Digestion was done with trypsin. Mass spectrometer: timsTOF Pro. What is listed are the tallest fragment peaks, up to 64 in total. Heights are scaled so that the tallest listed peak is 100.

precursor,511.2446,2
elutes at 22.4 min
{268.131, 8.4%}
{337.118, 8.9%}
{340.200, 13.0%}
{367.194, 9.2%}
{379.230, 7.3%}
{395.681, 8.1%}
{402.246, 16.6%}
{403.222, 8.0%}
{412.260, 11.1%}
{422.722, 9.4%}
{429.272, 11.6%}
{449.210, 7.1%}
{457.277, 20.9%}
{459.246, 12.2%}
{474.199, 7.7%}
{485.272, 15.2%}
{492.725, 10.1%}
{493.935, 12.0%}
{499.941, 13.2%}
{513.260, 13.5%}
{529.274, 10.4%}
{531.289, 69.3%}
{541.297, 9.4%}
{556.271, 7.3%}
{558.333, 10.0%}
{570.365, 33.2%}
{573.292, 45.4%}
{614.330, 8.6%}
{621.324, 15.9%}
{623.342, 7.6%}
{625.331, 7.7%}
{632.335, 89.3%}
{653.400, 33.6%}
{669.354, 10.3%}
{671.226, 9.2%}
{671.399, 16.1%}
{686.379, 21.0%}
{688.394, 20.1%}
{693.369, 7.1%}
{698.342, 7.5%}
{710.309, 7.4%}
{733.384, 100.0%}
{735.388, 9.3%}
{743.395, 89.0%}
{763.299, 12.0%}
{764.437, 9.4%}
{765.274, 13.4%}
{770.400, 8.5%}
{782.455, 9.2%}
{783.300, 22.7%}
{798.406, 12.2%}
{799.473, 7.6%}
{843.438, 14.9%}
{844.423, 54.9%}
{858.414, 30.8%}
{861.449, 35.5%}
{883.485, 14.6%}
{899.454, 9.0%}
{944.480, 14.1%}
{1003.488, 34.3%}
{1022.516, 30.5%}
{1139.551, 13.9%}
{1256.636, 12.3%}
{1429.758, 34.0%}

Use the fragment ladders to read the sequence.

The precursor appears at m/z 511.2446 with charge 2+; its neutral mass is 1020.475 Da.

The y ions, taken from the C-terminus, build up from water plus a proton (19.018):
y? 459.246: +440.228 = an unread stretch
y? 573.292: +114.046 = N
y? 686.379: +113.087 = L/I
y? 743.395: +57.016 = G
y? 858.414: +115.019 = D
Mass difference, last y ion to MH+: 163.07 = Y

b series read N-terminus first; origin at a proton (1.007):
b? 449.210: +448.203 = an unread stretch
b? 710.309: +261.099 = tentatively F + N, order unknown
Whole peptide (MH+, less water) minus the last b ion: 293.16 = tentatively H + R, order unknown

Between the cleavages of b 710.309 and y 459.246, by the precursor mass: 147.07 = F

The steps fix YDGLNF<293.16>, where a mass stands for residues that they leave open. Each L may be isoleucine.

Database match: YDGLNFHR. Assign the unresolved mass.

HR accounts for the 293.16 gap (calc. 293.160).
Peptide mass: 1020.478 Da (calculated).

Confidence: 99%
Peak identities: y6 743.395, y4 573.292, y7 858.414, y5 686.379, y3 459.246, y5-17 669.354, b6 710.309, y4-17 556.271, b4 449.210